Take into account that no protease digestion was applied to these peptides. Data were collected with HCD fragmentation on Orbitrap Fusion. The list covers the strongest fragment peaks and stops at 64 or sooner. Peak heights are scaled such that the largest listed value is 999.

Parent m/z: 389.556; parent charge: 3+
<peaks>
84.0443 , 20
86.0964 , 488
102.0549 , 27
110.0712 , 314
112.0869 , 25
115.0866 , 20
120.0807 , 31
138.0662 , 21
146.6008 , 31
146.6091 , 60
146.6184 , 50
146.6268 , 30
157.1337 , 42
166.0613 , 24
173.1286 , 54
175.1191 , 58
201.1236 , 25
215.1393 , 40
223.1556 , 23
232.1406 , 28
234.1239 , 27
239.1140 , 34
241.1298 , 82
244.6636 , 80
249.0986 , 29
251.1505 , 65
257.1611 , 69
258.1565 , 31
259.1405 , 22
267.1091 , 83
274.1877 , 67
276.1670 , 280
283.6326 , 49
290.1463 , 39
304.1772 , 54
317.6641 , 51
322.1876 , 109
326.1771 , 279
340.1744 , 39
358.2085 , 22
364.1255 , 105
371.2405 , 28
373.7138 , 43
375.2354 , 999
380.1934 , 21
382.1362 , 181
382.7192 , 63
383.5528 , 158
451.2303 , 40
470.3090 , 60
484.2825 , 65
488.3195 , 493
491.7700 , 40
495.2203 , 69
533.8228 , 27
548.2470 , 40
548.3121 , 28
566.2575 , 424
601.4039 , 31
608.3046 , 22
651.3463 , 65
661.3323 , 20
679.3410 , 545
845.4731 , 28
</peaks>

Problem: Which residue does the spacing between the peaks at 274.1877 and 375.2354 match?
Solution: The gap comes to 101.0477. The residue that fits is threonine (T), residue mass 101.0477.

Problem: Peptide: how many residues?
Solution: The peptide is 10 residues long.

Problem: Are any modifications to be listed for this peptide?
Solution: No, none.

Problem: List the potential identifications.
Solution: ALHEDLLTRV
Match probability: 0.99

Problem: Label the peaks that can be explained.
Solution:
- E-H2O immonium, 84.04
- L/I immonium, 86.10
- E immonium, 102.05
- H immonium, 110.07
- R-NH3 immonium, 112.09
- a2, 157.13
- internal LT, 215.14
- internal LH-CO, 223.16
- internal HE-CO, 239.11
- y4 2+, 244.66
- internal HE-H2O, 249.10
- internal LH, 251.15
- y2-NH3, 257.16
- internal TR, 258.16
- internal HE, 267.11
- y2, 274.19
- b5 2+, 283.63
- b3-H2O, 304.18
- b3, 322.19
- b6 2+, 340.17
- y3-NH3, 358.21
- internal HED-H2O, 364.13
- internal LTR, 371.24
- y3, 375.24
- internal LHE, 380.19
- internal HED, 382.14
- prec-H2O 3+, 383.55
- b4, 451.23
- y4-H2O, 470.31
- y4, 488.32
- y8 2+, 491.77
- internal LHED, 495.22
- b5-H2O, 548.25
- y9 2+, 548.31
- b5, 566.26
- y5, 601.40
- a6, 651.35
- b6-H2O, 661.33
- b6, 679.34
- y7, 845.47